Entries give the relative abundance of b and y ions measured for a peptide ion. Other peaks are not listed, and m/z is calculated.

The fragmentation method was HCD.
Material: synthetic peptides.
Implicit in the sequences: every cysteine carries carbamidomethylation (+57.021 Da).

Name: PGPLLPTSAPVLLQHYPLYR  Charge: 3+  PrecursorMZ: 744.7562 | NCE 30
155.081 50 b2
175.119 70 y1
252.134 48 b3
365.218 293 b4
478.302 376 b5
545.296 22 y8²⁺
548.319 138 y4
575.355 20 b6
601.838 18 y9²⁺
699.898 136 y11²⁺
711.382 110 y5
735.417 24 y12²⁺
778.933 54 y13²⁺
829.457 46 y14²⁺
834.472 24 b9
848.441 102 y6
877.983 999 y15²⁺
934.525 88 y16²⁺
976.500 97 y7
1030.593 89 b11
1089.584 70 y8
1143.677 20 b12
1202.668 44 y9
1398.789 107 y11

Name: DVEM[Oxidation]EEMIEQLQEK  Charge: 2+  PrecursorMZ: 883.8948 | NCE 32
147.113 290 y1
215.103 490 b2
276.155 260 y2
344.145 342 b3
404.214 361 y3
517.298 580 y4
620.223 201 b5
645.357 463 y5
749.266 260 b6
774.399 999 y6
887.483 754 y7
1018.524 676 y8
1147.566 653 y9
1276.609 464 y10

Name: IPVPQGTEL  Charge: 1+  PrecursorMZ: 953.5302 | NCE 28
211.144 29 b2
535.324 37 b5
592.345 30 b6
644.325 999 y6
693.393 28 b7
743.393 24 y7
822.436 75 b8
840.446 92 y8

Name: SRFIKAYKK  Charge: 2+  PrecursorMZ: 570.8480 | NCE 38
147.113 999 y1
244.140 82 b2
275.208 298 y2
352.216 137 b6²⁺
391.209 105 b3
497.795 200 b8²⁺
504.293 150 b4
632.388 412 b5
703.425 451 b6
866.488 370 b7
994.583 322 b8

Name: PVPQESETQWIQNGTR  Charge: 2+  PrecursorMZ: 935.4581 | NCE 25
197.128 14 b2
447.231 28 y4
551.282 10 b5
575.290 37 y5
688.374 16 y6
837.398 999 y14²⁺
874.453 36 y7
886.932 33 y15²⁺
996.463 14 b9
1002.512 11 y8
1103.559 17 y9
1319.634 16 y11

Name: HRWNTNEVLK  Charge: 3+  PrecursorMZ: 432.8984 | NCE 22
147.113 383 y1
147.587 68 b2²⁺
260.197 123 y2
294.167 32 b2
297.648 70 b4²⁺
348.172 40 b5²⁺
352.203 23 y6²⁺
359.265 81 y3
405.194 102 b6²⁺
469.715 989 b7²⁺
488.308 39 y4
519.249 999 b8²⁺
575.791 334 b9²⁺
580.315 122 y9²⁺
594.290 46 b4
602.351 59 y5
703.398 39 y6
938.423 75 b7
1003.521 25 y8
1037.491 85 b8

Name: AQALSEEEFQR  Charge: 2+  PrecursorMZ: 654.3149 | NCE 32
175.119 112 y1
200.103 734 b2
271.140 602 b3
303.178 32 y2
384.224 32 b4
450.246 93 y3
462.707 9 y7²⁺
471.256 8 b5
579.289 113 y4
708.331 197 y5
837.374 245 y6
924.406 999 y7
1037.490 468 y8
1108.527 916 y9

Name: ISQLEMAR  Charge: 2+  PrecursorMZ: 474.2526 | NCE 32
175.119 373 y1
201.123 241 b2
246.156 121 y2
310.165 8 y5²⁺
329.182 70 b3
377.197 268 y3
417.711 7 y7²⁺
442.266 12 b4
506.239 497 y4
619.323 870 y5
702.349 31 b6
747.382 491 y6
834.414 999 y7

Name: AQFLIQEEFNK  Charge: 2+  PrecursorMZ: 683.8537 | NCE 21
147.113 70 y1
200.103 796 b2
261.156 150 y2
347.171 451 b3
408.224 123 y3
454.230 18 y7²⁺
460.255 337 b4
537.267 89 y4
573.340 269 b5
584.306 283 y9²⁺
648.335 56 y10²⁺
666.309 293 y5
701.398 74 b6
794.368 584 y6
830.441 55 b7
907.452 626 y7
959.483 73 b8
1020.536 453 y8
1106.552 60 b9
1167.604 999 y9
1220.595 36 b10

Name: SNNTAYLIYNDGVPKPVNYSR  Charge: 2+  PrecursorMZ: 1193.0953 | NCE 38
175.119 157 y1
202.082 241 b2
262.151 74 y2
316.125 99 b3
417.173 142 b4
425.214 77 y3
488.210 112 b5
539.257 161 y4
638.326 41 y5
651.273 90 b6
735.378 592 y6
764.357 50 b7
863.473 62 y7
960.526 999 y8
1059.595 59 y9
1116.616 859 y10
1231.643 161 y11
1345.686 186 y12
1508.749 383 y13
1621.833 170 y14
1734.917 77 y15
1897.981 48 y16